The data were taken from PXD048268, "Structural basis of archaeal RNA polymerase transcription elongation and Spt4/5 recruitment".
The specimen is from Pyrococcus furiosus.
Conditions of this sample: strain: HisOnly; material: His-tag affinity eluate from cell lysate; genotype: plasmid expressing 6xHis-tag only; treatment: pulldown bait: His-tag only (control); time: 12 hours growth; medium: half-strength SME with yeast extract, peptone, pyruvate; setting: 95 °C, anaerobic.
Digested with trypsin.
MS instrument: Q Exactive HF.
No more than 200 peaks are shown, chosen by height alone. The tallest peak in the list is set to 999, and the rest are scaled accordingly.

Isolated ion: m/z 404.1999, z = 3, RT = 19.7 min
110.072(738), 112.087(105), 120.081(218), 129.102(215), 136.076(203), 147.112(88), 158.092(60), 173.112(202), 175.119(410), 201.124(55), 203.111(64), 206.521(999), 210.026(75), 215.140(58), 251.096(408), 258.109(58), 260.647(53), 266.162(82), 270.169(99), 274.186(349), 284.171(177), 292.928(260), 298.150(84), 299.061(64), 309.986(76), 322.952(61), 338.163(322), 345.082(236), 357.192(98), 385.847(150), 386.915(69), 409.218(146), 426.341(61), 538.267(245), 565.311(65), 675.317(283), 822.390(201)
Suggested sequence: LSSTFHEAYR 0.99
Modifications: none; Molecular formula: C54H79N15O17; Share of listed intensity explained: 42%; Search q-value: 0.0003; Protein: Methyltransferase (PFDSM3638_01655, A0A5C0XM27)
Annotated peaks:
175.119: y1
409.218: y3
538.267: y4
675.317: y5
338.163: y5 2+
822.390: y6
201.124: b2
158.092: y1-NH3
110.072: imm(H)
112.087: imm(R-NH3)
120.081: imm(F)
136.076: imm(Y)